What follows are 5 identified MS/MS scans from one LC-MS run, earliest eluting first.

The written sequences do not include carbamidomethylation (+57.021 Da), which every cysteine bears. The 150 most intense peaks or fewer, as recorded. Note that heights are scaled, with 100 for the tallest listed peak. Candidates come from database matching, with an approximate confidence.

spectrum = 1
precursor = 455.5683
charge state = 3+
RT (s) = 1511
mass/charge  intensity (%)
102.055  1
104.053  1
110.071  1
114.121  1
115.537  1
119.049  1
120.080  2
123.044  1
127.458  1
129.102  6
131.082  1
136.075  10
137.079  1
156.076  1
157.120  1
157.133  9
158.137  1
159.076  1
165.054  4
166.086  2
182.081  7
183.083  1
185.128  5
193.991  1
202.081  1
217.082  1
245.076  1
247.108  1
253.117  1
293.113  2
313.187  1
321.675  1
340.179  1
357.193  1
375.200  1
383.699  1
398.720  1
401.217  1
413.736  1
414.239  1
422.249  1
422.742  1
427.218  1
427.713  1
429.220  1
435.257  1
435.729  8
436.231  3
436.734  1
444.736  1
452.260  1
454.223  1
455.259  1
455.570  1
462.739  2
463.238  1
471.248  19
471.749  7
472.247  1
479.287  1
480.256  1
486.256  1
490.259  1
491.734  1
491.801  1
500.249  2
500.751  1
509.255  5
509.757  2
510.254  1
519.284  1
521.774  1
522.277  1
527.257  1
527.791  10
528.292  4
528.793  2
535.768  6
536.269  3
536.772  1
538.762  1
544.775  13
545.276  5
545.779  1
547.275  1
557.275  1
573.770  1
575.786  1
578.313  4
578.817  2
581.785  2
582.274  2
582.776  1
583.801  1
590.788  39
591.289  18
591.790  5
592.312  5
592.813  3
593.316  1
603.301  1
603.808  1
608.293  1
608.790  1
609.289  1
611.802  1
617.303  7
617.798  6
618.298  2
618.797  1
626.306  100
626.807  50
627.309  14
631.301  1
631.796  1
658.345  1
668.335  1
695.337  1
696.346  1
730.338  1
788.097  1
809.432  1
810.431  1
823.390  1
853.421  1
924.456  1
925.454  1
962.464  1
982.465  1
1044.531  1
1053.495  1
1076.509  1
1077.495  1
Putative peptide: IASNRQRLDEY 98%
Protein: Sarcosine dehydrogenase, mitochondrial (SARDH, Q9UL12)
Species: Homo sapiens
Annotated peaks:
- 182.08: y1
- 695.34: y5
- 823.39: y6
- 547.28: y8++
- 590.79: y9++
- 626.31: y10++
- 185.13: b2
- 413.74: b7++
- 527.79: b9++
- 592.31: b10++
- 293.11: y2-H2O
- 962.46: y7-NH3
- 1076.51: y8-NH3
- 538.76: y8-NH3++
- 581.79: y9-H2O++
- 582.27: y9-NH3++
- 617.30: y10-H2O++
- 617.80: y10-NH3++
- 809.43: b7-NH3
- 583.80: b10-NH3++
- 157.13: a2
- 455.57: p+++
- 131.08: internal AS-CO
- 159.08: internal AS
- 202.08: internal SN
- 217.08: internal DE-CO
- 245.08: internal DE
- 429.22: internal ASNR
- 102.06: immonium E
- 136.08: immonium Y
- 137.08: immonium Y isotope
- 158.14: a2 isotope
- 183.08: y1 isotope
- 414.24: b7++ isotope
- 528.29: b9++ isotope
- 528.79: b9++ 2nd isotope
- 582.78: y9-NH3++ isotope
- 591.29: y9++ isotope
- 591.79: y9++ 2nd isotope
- 592.81: b10++ isotope
- 593.32: b10++ 2nd isotope
- 618.30: y10-NH3++ isotope
- 618.80: y10-NH3++ 2nd isotope
- 626.81: y10++ isotope
- 627.31: y10++ 2nd isotope
- 810.43: b7-NH3 isotope

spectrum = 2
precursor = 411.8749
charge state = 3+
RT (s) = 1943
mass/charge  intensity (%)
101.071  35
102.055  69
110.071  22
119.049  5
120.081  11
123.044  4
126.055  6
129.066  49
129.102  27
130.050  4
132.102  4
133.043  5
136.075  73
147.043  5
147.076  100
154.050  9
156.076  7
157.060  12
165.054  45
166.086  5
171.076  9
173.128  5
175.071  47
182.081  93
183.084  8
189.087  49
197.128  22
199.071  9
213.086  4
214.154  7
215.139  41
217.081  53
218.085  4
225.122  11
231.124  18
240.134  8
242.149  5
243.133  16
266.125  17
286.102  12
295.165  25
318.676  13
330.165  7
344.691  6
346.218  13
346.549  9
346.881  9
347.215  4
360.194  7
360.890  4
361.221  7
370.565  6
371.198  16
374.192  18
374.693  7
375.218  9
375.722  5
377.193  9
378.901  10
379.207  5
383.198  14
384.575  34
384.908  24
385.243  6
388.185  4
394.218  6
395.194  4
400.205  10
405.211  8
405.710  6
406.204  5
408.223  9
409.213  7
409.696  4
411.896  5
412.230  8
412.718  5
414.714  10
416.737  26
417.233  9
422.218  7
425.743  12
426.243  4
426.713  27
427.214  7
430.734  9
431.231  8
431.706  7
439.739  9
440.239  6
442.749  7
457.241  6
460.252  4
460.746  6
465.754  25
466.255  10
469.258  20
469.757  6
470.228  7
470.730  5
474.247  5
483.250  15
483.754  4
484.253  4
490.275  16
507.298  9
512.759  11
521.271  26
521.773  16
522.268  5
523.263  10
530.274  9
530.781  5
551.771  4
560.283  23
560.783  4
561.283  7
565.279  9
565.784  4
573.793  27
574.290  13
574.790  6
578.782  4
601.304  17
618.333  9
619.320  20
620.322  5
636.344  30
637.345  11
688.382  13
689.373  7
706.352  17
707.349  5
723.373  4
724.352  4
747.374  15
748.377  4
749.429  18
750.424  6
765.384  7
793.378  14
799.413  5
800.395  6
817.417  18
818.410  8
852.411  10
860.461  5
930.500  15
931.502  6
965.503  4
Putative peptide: SSELEKHQLY 99%
Protein: Fibrinogen beta chain (FGB, P02675)
Species: Homo sapiens
Annotated peaks:
- 182.08: y1
- 295.17: y2
- 560.28: y4
- 688.38: y5
- 344.69: y5++
- 817.42: y6
- 409.21: y6++
- 930.50: y7
- 465.75: y7++
- 530.27: y8++
- 573.79: y9++
- 175.07: b2
- 406.20: b7++
- 470.23: b8++
- 405.21: y3-H2O
- 799.41: y6-H2O
- 800.40: y6-NH3
- 400.21: y6-H2O++
- 457.24: y7-NH3++
- 521.27: y8-H2O++
- 565.28: y9-NH3++
- 157.06: b2-H2O
- 286.10: b3-H2O
- 793.38: b7-H2O
- 147.08: a2
- 330.17: internal SEL
- 379.21: internal HQL
- 394.22: internal KHQ
- 523.26: internal EKHQ
- 101.07: immonium Q
- 102.06: immonium E
- 110.07: immonium H
- 136.08: immonium Y
- 183.08: y1 isotope
- 466.26: y7++ isotope
- 470.73: b8++ isotope
- 521.77: y8-H2O++ isotope
- 530.78: y8++ isotope
- 561.28: y4 isotope
- 565.78: y9-NH3++ isotope
- 574.29: y9++ isotope
- 574.79: y9++ 2nd isotope
- 931.50: y7 isotope

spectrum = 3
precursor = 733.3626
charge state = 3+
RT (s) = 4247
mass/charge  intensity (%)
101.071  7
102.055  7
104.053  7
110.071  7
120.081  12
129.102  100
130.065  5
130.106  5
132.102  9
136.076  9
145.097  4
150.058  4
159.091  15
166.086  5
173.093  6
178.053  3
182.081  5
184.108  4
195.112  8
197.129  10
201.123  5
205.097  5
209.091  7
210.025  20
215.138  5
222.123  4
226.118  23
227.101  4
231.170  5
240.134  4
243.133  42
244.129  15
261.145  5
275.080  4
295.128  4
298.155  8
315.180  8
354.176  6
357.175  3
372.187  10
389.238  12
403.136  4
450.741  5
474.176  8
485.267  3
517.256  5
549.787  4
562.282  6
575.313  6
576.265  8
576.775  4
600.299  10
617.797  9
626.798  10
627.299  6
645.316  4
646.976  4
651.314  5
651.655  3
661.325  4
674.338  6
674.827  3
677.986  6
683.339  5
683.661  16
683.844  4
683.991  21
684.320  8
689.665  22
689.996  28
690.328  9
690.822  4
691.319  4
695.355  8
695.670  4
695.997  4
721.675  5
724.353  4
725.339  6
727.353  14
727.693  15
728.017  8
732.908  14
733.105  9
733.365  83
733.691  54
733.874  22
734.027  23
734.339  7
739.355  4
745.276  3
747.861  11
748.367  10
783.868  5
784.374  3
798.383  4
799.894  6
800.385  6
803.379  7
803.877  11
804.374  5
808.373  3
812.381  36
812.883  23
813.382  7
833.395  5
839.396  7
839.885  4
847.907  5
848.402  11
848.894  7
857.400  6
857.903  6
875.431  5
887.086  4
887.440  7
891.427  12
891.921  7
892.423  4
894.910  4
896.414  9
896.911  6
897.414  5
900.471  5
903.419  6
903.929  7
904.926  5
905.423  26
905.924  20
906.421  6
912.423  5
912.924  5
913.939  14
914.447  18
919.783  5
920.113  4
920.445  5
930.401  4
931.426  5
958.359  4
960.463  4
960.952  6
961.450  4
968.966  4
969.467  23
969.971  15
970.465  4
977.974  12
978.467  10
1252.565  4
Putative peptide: DKQLDEREHTIEEWKEL 99%
Annotated peaks:
- 132.10: y1
- 261.15: y2
- 389.24: y3
- 575.31: y4
- 833.40: y6
- 799.89: y12++
- 857.40: y13++
- 913.94: y14++
- 977.97: y15++
- 244.13: b2
- 372.19: b3
- 485.27: b4
- 600.30: b5
- 576.27: b9++
- 626.80: b10++
- 683.34: b11++
- 747.86: b12++
- 812.38: b13++
- 905.42: b14++
- 969.47: b15++
- 243.13: y2-H2O
- 848.40: y13-H2O++
- 968.97: y15-H2O++
- 226.12: b2-H2O
- 227.10: b2-NH3
- 354.18: b3-H2O
- 617.80: b10-H2O++
- 674.34: b11-H2O++
- 674.83: b11-NH3++
- 739.36: b12-NH3++
- 803.38: b13-H2O++
- 803.88: b13-NH3++
- 896.41: b14-H2O++
- 960.46: b15-H2O++
- 960.95: b15-NH3++
- 727.35: p-H2O+++
- 733.37: p+++
- 197.13: internal TI-H2O
- 215.14: internal TI
- 315.18: internal WK
- 357.18: internal QLD
- 101.07: immonium Q
- 102.06: immonium E
- 110.07: immonium H
- 159.09: immonium W
- 627.30: b10++ isotope
- 683.84: b11++ isotope
- 727.69: p-H2O+++ isotope
- 748.37: b12++ isotope
- 804.37: b13-NH3++ isotope
- 812.88: b13++ isotope
- 813.38: b13++ 2nd isotope
- 857.90: y13++ isotope
- 896.91: b14-H2O++ isotope
- 897.41: b14-H2O++ 2nd isotope
- 905.92: b14++ isotope
- 906.42: b14++ 2nd isotope
- 914.45: y14++ isotope
- 961.45: b15-NH3++ isotope
- 969.97: b15++ isotope
- 970.47: b15++ 2nd isotope

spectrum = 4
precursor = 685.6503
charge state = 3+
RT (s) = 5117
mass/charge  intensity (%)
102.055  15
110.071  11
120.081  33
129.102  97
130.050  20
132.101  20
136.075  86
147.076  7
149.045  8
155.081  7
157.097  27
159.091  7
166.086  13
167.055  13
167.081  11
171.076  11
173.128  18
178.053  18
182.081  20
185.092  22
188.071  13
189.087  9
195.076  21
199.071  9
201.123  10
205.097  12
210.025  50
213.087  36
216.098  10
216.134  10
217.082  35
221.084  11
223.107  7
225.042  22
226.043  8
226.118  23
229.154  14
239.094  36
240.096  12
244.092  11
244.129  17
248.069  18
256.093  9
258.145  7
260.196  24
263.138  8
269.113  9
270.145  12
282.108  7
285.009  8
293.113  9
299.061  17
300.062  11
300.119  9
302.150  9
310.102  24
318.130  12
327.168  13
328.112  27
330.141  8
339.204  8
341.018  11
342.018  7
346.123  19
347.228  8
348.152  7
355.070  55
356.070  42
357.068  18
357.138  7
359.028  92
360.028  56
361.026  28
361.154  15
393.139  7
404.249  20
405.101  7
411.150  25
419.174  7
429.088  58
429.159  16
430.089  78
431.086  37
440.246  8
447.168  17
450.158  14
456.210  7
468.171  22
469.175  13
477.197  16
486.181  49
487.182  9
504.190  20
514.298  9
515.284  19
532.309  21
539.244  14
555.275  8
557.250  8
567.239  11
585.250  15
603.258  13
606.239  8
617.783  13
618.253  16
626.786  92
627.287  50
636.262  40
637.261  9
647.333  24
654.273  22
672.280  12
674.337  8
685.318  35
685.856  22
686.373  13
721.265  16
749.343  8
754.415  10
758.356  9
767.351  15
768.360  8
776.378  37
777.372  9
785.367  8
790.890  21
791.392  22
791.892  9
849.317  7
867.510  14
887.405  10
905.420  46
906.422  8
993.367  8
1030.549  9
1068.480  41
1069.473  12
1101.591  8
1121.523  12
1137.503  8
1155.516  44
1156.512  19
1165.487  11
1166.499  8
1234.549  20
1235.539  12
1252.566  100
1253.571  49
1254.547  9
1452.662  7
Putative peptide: (+42.01)-STDTGVSLPSYEEDQGSKL 99%
Protein: HIG1 domain family member 1A, mitochondrial (HIGD1A, Q9Y241)
Species: Homo sapiens
Annotated peaks:
- 132.10: y1
- 260.20: y2
- 347.23: y3
- 404.25: y4
- 532.31: y5
- 647.33: y6
- 776.38: y7
- 905.42: y8
- 1068.48: y9
- 1155.52: y10
- 1252.57: y11
- 626.79: y11++
- 130.05: b1
- 346.12: b3
- 447.17: b4
- 504.19: b5
- 603.26: b6
- 514.30: y5-H2O
- 515.28: y5-NH3
- 258.15: y5-NH3++
- 887.41: y8-H2O
- 1137.50: y10-H2O
- 1234.55: y11-H2O
- 617.78: y11-H2O++
- 213.09: b2-H2O
- 328.11: b3-H2O
- 429.16: b4-H2O
- 486.18: b5-H2O
- 585.25: b6-H2O
- 672.28: b7-H2O
- 785.37: b8-H2O
- 102.06: a1
- 318.13: a3
- 419.17: a4
- 226.12: internal GVS-H2O
- 244.13: internal GVS
- 330.14: internal PSY-H2O
- 348.15: internal PSY
- 477.20: internal PSYE
- 606.24: internal PSYEE
- 721.27: internal PSYEED
- 136.08: immonium Y
- 487.18: b5-H2O isotope
- 627.29: y11++ isotope
- 906.42: y8 isotope
- 1156.51: y10 isotope
- 1253.57: y11 isotope

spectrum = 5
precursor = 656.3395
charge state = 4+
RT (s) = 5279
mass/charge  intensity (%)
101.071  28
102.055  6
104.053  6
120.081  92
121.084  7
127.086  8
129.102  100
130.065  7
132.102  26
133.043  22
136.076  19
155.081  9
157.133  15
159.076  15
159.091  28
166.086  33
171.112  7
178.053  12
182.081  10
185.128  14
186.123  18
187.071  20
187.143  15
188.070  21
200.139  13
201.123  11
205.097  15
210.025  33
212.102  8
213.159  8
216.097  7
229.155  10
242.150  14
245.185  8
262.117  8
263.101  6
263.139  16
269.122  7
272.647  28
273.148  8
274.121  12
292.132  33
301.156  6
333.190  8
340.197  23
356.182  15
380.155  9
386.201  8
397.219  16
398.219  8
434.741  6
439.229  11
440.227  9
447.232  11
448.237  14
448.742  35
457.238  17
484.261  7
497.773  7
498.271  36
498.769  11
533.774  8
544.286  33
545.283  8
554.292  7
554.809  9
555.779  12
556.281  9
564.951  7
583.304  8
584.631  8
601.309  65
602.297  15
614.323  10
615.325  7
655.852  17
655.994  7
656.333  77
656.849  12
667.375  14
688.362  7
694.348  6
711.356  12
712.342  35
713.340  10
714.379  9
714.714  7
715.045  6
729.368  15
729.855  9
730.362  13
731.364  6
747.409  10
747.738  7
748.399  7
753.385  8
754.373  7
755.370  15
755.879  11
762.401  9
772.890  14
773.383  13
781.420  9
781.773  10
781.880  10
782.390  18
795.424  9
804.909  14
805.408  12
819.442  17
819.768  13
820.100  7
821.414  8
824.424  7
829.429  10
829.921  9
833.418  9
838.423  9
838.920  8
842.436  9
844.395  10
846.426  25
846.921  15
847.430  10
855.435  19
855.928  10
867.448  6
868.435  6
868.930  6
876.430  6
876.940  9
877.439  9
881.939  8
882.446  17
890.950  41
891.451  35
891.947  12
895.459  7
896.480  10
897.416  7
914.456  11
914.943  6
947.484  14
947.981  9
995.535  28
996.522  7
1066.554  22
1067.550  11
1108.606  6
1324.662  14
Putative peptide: DAAKAPIQWEERNVTAIQGPGGKW 99%
Protein: Isocitrate dehydrogenase [NAD] subunit alpha, mitochondrial (IDH3A, P50213)
Species: Homo sapiens
Annotated peaks:
- 205.10: y1
- 333.19: y2
- 447.23: y4
- 544.29: y5
- 272.65: y5++
- 601.31: y6
- 301.16: y6++
- 729.37: y7
- 842.44: y8
- 614.32: y12++
- 821.41: y15++
- 914.46: y16++
- 187.07: b2
- 386.20: b4
- 457.24: b5
- 554.29: b6
- 667.38: b7
- 795.42: b8
- 555.78: b10++
- 755.37: b13++
- 804.91: b14++
- 855.44: b15++
- 890.95: b16++
- 947.48: b17++
- 712.34: y7-NH3
- 996.52: y10-H2O
- 439.23: b5-H2O
- 846.43: b15-H2O++
- 881.94: b16-H2O++
- 882.45: b16-NH3++
- 159.08: a2
- 656.33: p++++
- 212.10: internal GPG
- 269.12: internal GPGG
- 340.20: internal PGGK
- 101.07: immonium Q
- 102.06: immonium E
- 159.09: immonium W
- 273.15: y5++ isotope
- 556.28: b10++ isotope
- 713.34: y7-NH3 isotope
- 805.41: b14++ isotope
- 846.92: b15-H2O++ isotope
- 847.43: b15-H2O++ 2nd isotope
- 891.45: b16++ isotope
- 891.95: b16++ 2nd isotope
- 947.98: b17++ isotope

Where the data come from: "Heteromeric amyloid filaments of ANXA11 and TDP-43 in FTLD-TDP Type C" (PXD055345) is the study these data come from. The sample originates from Homo sapiens. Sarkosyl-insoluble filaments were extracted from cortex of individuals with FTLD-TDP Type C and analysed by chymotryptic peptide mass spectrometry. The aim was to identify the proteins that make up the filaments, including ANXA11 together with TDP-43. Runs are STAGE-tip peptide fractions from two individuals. Sample conditions: material: prefrontal cortex, sarkosyl-insoluble filament extract; clinical group: FTLD-TDP type C; extract: sarkosyl-insoluble, chymotrypsin digest; fraction: 1. Digestion was done with chymotrypsin. Instrument = Q Exactive Plus; fragmentation = HCD.